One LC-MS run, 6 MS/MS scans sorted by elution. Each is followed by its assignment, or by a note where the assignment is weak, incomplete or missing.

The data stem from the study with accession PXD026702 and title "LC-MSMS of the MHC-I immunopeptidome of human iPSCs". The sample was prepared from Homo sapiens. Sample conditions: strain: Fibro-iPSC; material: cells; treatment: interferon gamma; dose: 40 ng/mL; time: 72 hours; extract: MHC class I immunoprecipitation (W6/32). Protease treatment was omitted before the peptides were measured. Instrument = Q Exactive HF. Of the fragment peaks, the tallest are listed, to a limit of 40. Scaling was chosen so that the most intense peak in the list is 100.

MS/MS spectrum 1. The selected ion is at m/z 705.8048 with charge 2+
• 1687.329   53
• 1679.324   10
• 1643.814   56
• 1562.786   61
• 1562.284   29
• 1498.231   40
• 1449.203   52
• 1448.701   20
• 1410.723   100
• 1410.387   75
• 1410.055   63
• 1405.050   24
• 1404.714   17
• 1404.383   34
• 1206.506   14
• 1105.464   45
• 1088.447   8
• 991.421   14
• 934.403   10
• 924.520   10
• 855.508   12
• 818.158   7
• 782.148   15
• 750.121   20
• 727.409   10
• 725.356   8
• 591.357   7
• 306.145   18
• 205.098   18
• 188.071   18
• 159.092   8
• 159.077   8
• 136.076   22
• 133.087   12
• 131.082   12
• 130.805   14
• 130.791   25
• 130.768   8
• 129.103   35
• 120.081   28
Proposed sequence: SAFGERDGNGNTW
How sure: almost certain
Modified residues: none
Elemental formula: C59H83N19O22
Theoretical neutral mass: 1409.5960 Da
Error: -0.7 ppm
Protein's organism: Homo sapiens
Residues whose order the peaks leave open: S1-A2, G4-N9
Identified fragments:
• 1687.329   53 "?"
• 1679.324   10 "?"
• 1643.814   56 "?"
• 1562.786   61 "?"
• 1562.284   29 "?"
• 1498.231   40 "?"
• 1449.203   52 "?"
• 1448.701   20 "?"
• 1410.723   100 "?"
• 1410.387   75 "?"
• 1410.055   63 "?"
• 1405.050   24 "?"
• 1404.714   17 "?"
• 1404.383   34 "?"
• 1206.506   14 "b12"
• 1105.464   45 "b11"
• 1088.447   8 "b11-17"
• 991.421   14 "b10"
• 934.403   10 "b9"
• 924.520   10 "?"
• 855.508   12 "?"
• 818.158   7 "?"
• 782.148   15 "?"
• 750.121   20 "?"
• 727.409   10 "?"
• 725.356   8 "?"
• 591.357   7 "?"
• 306.145   18 "b3"
• 205.098   18 "y1"
• 188.071   18 "?"
• 159.092   8 "imm W"
• 159.077   8 "b2"
• 136.076   22 "?"
• 133.087   12 "?"
• 131.082   12 "a2"
• 130.805   14 "?"
• 130.791   25 "?"
• 130.768   8 "?"
• 129.103   35 "?"
• 120.081   28 "imm F"

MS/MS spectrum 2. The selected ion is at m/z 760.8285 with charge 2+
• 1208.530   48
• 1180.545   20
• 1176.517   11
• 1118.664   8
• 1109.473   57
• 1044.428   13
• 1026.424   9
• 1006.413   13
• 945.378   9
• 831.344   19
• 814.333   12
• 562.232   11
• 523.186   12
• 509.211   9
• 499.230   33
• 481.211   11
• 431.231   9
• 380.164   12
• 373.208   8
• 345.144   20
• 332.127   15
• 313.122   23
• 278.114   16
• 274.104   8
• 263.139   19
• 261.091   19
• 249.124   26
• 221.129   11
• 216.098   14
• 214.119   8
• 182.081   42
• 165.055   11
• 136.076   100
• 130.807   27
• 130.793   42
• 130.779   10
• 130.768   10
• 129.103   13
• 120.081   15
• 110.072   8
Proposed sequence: ASDAGLYRC[Carbamidomethyl]DVMY
How sure: highly likely
Modified residues: carbamidomethylation on C9
Elemental formula: C64H97N17O22S2
Theoretical neutral mass: 1519.6436 Da
Error: -0.7 ppm
Protein's organism: Homo sapiens
Residues whose order the peaks leave open: A1-D3, G5-L6, Y7-D10
Identified fragments:
• 1208.530   48 "b11"
• 1180.545   20 "a11"
• 1176.517   11 "y9"
• 1118.664   8 "?"
• 1109.473   57 "b10"
• 1044.428   13 "?"
• 1026.424   9 "?"
• 1006.413   13 "y7"
• 945.378   9 "?"
• 831.344   19 "?"
• 814.333   12 "?"
• 562.232   11 "?"
• 523.186   12 "?"
• 509.211   9 "y4-18"
• 499.230   33 "?"
• 481.211   11 "?"
• 431.231   9 "?"
• 380.164   12 "?"
• 373.208   8 "?"
• 345.144   20 "b4"
• 332.127   15 "?"
• 313.122   23 "y2"
• 278.114   16 "?"
• 274.104   8 "b3"
• 263.139   19 "?"
• 261.091   19 "?"
• 249.124   26 "?"
• 221.129   11 "?"
• 216.098   14 "?"
• 214.119   8 "?"
• 182.081   42 "y1"
• 165.055   11 "?"
• 136.076   100 "imm Y"
• 130.807   27 "?"
• 130.793   42 "?"
• 130.779   10 "?"
• 130.768   10 "?"
• 129.103   13 "?"
• 120.081   15 "?"
• 110.072   8 "?"

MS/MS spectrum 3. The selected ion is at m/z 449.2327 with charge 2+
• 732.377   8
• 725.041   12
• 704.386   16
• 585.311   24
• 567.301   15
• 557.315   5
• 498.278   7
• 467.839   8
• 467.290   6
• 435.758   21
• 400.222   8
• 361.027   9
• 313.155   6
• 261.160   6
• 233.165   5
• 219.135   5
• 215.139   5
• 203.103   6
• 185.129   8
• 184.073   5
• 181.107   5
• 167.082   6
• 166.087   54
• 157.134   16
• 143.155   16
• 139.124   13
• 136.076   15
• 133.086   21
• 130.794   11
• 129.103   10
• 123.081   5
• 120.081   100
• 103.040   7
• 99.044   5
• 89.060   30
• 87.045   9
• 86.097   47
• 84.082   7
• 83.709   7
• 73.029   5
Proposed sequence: AARAGASFF
How sure: more likely than not
Identified fragments:
• 732.377   8 "b8"
• 725.041   12 "?"
• 704.386   16 "a8"
• 585.311   24 "b7"
• 567.301   15 "b7-18"
• 557.315   5 "a7"
• 498.278   7 "b6"
• 467.839   8 "?"
• 467.290   6 "?"
• 435.758   21 "?"
• 400.222   8 "?"
• 361.027   9 "?"
• 313.155   6 "y2"
• 261.160   6 "?"
• 233.165   5 "?"
• 219.135   5 "?"
• 215.139   5 "?"
• 203.103   6 "?"
• 185.129   8 "?"
• 184.073   5 "?"
• 181.107   5 "?"
• 167.082   6 "?"
• 166.087   54 "y1"
• 157.134   16 "?"
• 143.155   16 "?"
• 139.124   13 "?"
• 136.076   15 "?"
• 133.086   21 "?"
• 130.794   11 "?"
• 129.103   10 "?"
• 123.081   5 "?"
• 120.081   100 "imm F"
• 103.040   7 "?"
• 99.044   5 "?"
• 89.060   30 "?"
• 87.045   9 "?"
• 86.097   47 "?"
• 84.082   7 "?"
• 83.709   7 "?"
• 73.029   5 "?"

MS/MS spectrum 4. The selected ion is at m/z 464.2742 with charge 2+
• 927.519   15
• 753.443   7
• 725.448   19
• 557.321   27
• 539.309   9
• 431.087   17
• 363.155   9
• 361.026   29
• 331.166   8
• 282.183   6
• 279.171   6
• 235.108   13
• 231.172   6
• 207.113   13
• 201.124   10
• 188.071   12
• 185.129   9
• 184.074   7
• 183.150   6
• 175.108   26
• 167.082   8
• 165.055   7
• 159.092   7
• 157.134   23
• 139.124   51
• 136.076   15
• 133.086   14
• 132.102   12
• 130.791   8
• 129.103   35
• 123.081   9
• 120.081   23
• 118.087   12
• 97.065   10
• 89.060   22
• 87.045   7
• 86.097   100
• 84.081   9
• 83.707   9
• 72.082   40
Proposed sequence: unknown

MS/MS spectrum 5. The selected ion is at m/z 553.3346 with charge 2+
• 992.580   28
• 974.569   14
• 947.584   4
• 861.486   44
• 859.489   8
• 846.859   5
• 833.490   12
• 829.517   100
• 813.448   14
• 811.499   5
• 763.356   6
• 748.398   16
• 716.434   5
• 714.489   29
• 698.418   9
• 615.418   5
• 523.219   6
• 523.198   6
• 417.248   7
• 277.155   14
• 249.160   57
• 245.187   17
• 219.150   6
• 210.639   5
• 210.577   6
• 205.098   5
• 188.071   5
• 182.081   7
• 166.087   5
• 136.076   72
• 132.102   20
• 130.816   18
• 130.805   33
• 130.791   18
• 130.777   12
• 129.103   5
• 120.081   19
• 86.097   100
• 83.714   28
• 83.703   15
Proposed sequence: LYDVRTILL
How sure: almost certain
Modified residues: none
Elemental formula: C52H88N12O14
Theoretical neutral mass: 1104.6543 Da
Error: +0.3 ppm
Protein's organism: Homo sapiens
Residues whose order the peaks leave open: R5-T6
Identified fragments:
• 992.580   28 "y8"
• 974.569   14 "b8"
• 947.584   4 "?"
• 861.486   44 "b7"
• 859.489   8 "?"
• 846.859   5 "?"
• 833.490   12 "a7"
• 829.517   100 "y7"
• 813.448   14 "?"
• 811.499   5 "y7-18"
• 763.356   6 "?"
• 748.398   16 "b6"
• 716.434   5 "?"
• 714.489   29 "y6"
• 698.418   9 "?"
• 615.418   5 "y5"
• 523.219   6 "?"
• 523.198   6 "?"
• 417.248   7 "?"
• 277.155   14 "b2"
• 249.160   57 "a2"
• 245.187   17 "y2"
• 219.150   6 "?"
• 210.639   5 "?"
• 210.577   6 "?"
• 205.098   5 "?"
• 188.071   5 "?"
• 182.081   7 "?"
• 166.087   5 "?"
• 136.076   72 "imm Y"
• 132.102   20 "y1"
• 130.816   18 "?"
• 130.805   33 "?"
• 130.791   18 "?"
• 130.777   12 "?"
• 129.103   5 "?"
• 120.081   19 "?"
• 86.097   100 "imm L/I"
• 83.714   28 "?"
• 83.703   15 "?"

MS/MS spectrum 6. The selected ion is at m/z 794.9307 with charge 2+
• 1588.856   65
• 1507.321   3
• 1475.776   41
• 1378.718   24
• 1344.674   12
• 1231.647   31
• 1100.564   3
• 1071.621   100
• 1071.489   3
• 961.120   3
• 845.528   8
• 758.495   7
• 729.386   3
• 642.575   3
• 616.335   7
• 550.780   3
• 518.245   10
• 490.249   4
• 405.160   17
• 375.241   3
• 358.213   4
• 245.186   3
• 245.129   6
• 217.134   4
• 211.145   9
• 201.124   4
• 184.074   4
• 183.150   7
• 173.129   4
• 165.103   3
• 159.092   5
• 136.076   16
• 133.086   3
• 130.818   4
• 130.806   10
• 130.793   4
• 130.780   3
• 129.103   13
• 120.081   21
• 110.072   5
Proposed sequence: LPFC[Carbamidomethyl]PESPRFLLI
How sure: almost certain
Modified residues: carbamidomethylation on C4
Elemental formula: C76H117N17O18S
Theoretical neutral mass: 1587.8483 Da
Error: -0.9 ppm
Residues whose order the peaks leave open: P5-E6, P8-L11
Identified fragments:
• 1588.856   65 "p"
• 1507.321   3 "?"
• 1475.776   41 "y12"
• 1378.718   24 "y11"
• 1344.674   12 "b11"
• 1231.647   31 "y10"
• 1100.564   3 "?"
• 1071.621   100 "y9"
• 1071.489   3 "?"
• 961.120   3 "?"
• 845.528   8 "y7"
• 758.495   7 "y6"
• 729.386   3 "b12(2+)"
• 642.575   3 "?"
• 616.335   7 "y10(2+)"
• 550.780   3 "?"
• 518.245   10 "b4"
• 490.249   4 "a4"
• 405.160   17 "int. PFC[Carbamidomethyl]"
• 375.241   3 "?"
• 358.213   4 "b3"
• 245.186   3 "y2"
• 245.129   6 "int. PF"
• 217.134   4 "int. PF-28"
• 211.145   9 "b2"
• 201.124   4 "?"
• 184.074   4 "?"
• 183.150   7 "a2"
• 173.129   4 "?"
• 165.103   3 "?"
• 159.092   5 "?"
• 136.076   16 "?"
• 133.086   3 "?"
• 130.818   4 "?"
• 130.806   10 "?"
• 130.793   4 "?"
• 130.780   3 "?"
• 129.103   13 "?"
• 120.081   21 "imm F"
• 110.072   5 "?"